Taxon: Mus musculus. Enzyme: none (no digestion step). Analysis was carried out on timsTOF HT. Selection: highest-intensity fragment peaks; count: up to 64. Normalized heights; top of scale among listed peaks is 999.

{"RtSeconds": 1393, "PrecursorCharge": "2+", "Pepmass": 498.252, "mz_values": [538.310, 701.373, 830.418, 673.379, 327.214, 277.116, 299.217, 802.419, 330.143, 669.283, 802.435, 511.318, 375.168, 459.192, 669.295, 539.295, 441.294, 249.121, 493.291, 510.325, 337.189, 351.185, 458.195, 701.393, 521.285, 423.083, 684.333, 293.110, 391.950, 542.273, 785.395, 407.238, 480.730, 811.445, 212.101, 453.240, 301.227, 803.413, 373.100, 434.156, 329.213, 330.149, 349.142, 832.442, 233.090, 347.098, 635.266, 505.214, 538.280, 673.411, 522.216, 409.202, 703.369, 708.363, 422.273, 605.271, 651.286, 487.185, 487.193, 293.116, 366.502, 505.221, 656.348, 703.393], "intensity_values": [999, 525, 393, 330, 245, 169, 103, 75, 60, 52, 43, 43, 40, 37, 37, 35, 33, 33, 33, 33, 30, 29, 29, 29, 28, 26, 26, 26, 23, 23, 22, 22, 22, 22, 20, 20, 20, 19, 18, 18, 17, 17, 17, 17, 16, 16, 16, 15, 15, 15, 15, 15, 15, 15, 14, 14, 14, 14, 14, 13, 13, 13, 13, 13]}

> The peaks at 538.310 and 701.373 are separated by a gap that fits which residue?
The gap comes to 163.063. The residue that fits is tyrosine (Y), residue mass 163.063.

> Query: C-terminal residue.
F (phenylalanine).

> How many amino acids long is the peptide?
It contains 8 residues.

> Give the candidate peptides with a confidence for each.
- RGIPNYEF, strong

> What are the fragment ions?
458.195 [y3]; 669.283 [y5]; 327.214 [b3]; 538.310 [b5]; 701.373 [b6]; 351.185 [b6^2]; 830.418 [b7]; 277.116 [y2-18]; 651.286 [y5-18]; 407.238 [b4-17]; 521.285 [b5-17]; 684.333 [b6-17]; 299.217 [a3]; 673.379 [a6]; 802.419 [a7]; 212.101 [internal-PN]; 293.116 [internal-YE]; 375.168 [internal-PNY]